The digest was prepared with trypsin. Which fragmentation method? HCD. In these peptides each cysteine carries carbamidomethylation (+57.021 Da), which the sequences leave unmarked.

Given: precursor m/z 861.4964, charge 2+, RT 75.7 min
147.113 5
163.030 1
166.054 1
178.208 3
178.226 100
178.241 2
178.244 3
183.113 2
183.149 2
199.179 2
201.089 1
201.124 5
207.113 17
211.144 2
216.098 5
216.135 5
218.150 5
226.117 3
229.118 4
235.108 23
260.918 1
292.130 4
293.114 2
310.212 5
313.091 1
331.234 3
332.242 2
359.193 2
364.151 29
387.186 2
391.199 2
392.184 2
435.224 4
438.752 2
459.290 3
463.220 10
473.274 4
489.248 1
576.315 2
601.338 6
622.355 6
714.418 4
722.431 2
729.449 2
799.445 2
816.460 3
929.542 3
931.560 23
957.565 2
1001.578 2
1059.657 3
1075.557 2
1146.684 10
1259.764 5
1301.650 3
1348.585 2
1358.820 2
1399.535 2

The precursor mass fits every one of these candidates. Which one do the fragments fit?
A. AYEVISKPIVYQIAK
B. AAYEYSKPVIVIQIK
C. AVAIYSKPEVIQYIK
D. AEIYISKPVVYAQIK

The answer is A. The b and y ions that match come to 14 for A, 1 for B, 1 for C and 5 for D.

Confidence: confident, 99%
Labelled peaks: y1 147.11 | y2 218.15 | y3 331.23 | y4 459.29 | y5 622.36 | y8 931.56 | y9 1059.66 | y10 1146.68 | y11 1259.76 | y12 1358.82 | b2 235.11 | b3 364.15 | b4 463.22 | b9 1001.58 | y2-NH3 201.12 | a2 207.11 | a4 435.22 | int PI-CO 183.15 | int PI 211.14 | int SK 216.14 | int EV 229.12 | int YQ 292.13 | int YE 293.11 | int PIV 310.21 | int VYQ 391.20 | int YEV 392.18 | int PIVY 473.27 | int PIVYQ 601.34 | int PIVYQI 714.42